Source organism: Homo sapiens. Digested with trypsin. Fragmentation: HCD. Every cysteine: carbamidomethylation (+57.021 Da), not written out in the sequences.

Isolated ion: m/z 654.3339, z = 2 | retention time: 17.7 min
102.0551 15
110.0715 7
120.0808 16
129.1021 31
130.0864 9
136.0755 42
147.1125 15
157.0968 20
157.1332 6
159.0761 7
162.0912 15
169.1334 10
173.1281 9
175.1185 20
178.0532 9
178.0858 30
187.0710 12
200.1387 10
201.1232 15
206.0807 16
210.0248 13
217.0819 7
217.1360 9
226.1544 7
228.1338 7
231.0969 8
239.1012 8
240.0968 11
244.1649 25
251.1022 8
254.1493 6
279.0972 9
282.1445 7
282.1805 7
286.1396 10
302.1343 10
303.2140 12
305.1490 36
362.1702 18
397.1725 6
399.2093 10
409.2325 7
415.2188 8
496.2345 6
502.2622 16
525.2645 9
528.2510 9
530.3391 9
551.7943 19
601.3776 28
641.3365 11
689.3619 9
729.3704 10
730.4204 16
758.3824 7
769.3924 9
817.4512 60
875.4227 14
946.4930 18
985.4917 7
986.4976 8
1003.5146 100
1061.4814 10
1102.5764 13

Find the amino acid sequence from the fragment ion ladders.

At charge 2+, a precursor m/z of 654.3339 gives a neutral mass of 1306.653 Da.

For the y series, read from the C-terminus and start from water plus a proton (19.018):
y1 147.1125: +128.0947 = K
y2 303.2140: +156.1015 = R
y4 530.3391: +227.1251 = a gap that fits A + R, or L/I + N, or Q + V (order open)
y5 601.3776: +71.0385 = A
y6 730.4204: +129.0428 = E
y7 817.4512: +87.0308 = S
y8 946.4930: +129.0418 = E
y9 1003.5146: +57.0216 = G
y10 1102.5764: +99.0618 = V
What remains between the final y ion and the whole peptide (MH+)? 205.08 = Y with the terminal +42.01

The b series is read from the N-terminus and starts from a proton (1.007):
b1 206.0807: +205.0734 = Y with the terminal +42.01
b2 305.1490: +99.0683 = V
b3 362.1702: +57.0212 = G

These steps get as far as (ac)-YVGESEA[gap 227.1251]RK, leaving the gaps open.

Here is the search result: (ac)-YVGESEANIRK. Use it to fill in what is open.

227.1251 Da is NI, whose residues add up to 227.127.
Total: 1306.652 Da calculated, 1306.653 Da from the precursor.

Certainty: 99%
Fragment ions:
* 147.11 = y1
* 303.21 = y2
* 530.34 = y4
* 601.38 = y5
* 730.42 = y6
* 817.45 = y7
* 409.23 = y7^2+
* 946.49 = y8
* 1003.51 = y9
* 502.26 = y9^2+
* 1102.58 = y10
* 551.79 = y10^2+
* 206.08 = b1
* 305.15 = b2
* 362.17 = b3
* 129.10 = y1-18
* 130.09 = y1-17
* 986.50 = y9-17
* 178.09 = a1
* 157.10 = internal VG
* 159.08 = internal GE-28
* 187.07 = internal GE
* 200.14 = internal NI-28
* 217.08 = internal ES
* 228.13 = internal NI
* 286.14 = internal VGE
* 102.06 = E immonium
* 136.08 = Y immonium